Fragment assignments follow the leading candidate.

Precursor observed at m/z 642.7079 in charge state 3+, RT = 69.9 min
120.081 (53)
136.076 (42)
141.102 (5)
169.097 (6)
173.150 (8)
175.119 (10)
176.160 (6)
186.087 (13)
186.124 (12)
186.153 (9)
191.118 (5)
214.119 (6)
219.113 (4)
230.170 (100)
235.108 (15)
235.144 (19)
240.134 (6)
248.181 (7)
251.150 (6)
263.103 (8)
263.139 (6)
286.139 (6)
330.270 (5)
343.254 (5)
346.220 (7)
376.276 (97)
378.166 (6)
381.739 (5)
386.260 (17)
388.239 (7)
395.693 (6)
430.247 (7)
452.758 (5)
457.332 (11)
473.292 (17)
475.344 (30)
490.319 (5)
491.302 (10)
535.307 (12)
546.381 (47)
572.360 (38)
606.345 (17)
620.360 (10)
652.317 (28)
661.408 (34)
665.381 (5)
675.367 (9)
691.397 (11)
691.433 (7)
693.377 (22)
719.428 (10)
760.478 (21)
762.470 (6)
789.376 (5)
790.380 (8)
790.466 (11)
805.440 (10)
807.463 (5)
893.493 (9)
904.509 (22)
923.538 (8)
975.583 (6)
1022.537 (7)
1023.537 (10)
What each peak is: 376.276 [y1 +K(+229.16)]; 475.344 [y2 +V]; 546.381 [y3 +A]; 661.408 [y4 +D]; 760.478 [y5 +V]; 923.538 [y6 +Y]; 457.332 [b2 +VK(+229.16)]; 572.360 [b3 +D]; 719.428 [b4 +F]; 790.466 [b5 +A]; 904.509 [b6 +N]; 452.758 [b6^2+]; 691.433 [a4]; 762.470 [a5]; 186.087 [int(AN)]; 186.124 [int(NV-CO)]; 191.118 [int(FA-CO)]; 214.119 [int(NV)]; 219.113 [int(FA)]; 235.108 [int(DF-CO)]; 235.144 [int(VY-CO)]; 263.103 [int(DF)]; 263.139 [int(VY)]; 286.139 [int(VDA)]; 378.166 [int(YVD)]; 473.292 [int(K(+229.16)D)]; 620.360 [int(K(+229.16)DF)]; 691.397 [int(K(+229.16)DFA)]; 120.081 [immonium F]; 136.076 [immonium Y]; 230.170 [intact tag]
Sequence: VK(+229.16)DFANVYVDAVK(+229.16) (0.99)
Chemical formula: C84[13C]8H146N18[15N]2O24
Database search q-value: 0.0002

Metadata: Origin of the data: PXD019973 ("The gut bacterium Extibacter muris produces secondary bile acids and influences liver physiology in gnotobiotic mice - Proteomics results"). This one is from Mus musculus. Experimental condition: material: liver. Proteolytic enzyme: trypsin. The spectra were recorded on Q Exactive HF.